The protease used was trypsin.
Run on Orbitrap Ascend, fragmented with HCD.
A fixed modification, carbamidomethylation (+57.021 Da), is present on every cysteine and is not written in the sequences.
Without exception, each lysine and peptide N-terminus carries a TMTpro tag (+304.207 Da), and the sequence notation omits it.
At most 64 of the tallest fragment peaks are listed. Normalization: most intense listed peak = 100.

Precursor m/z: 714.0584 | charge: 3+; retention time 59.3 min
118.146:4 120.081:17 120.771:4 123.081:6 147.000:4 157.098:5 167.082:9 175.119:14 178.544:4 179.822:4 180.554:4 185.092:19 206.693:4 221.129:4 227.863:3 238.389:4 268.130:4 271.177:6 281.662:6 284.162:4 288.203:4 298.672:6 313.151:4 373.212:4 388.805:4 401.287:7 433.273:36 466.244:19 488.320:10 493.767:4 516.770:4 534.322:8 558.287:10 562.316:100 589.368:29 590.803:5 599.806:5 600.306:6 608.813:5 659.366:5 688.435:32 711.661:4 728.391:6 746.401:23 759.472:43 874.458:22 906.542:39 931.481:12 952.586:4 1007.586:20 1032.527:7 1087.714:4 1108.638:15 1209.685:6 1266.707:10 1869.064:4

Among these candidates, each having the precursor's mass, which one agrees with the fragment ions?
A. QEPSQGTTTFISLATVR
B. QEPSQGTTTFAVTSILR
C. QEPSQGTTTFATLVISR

It is B, QEPSQGTTTFAVTSILR. Match counts for b and y ions: 14 for A, 19 for B and 15 for C.

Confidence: 99%
Peak annotations: 120.08 is immonium F | 157.10 is PS-CO internal | 167.08 is PS-H2O internal | 175.12 is y1 | 185.09 is PS internal | 271.18 is y2-NH3 | 288.20 is y2 | 313.15 is PSQ internal | 401.29 is y3 | 433.27 is b1 | 488.32 is y4 | 534.32 is a2 | 562.32 is b2 | 589.37 is y5 | 659.37 is b3 | 688.44 is y6 | 728.39 is b4-H2O | 746.40 is b4 | 759.47 is y7 | 874.46 is b5 | 906.54 is y8 | 931.48 is b6 | 1007.59 is y9 | 1032.53 is b7 | 1108.64 is y10 | 1209.69 is y11 | 1266.71 is y12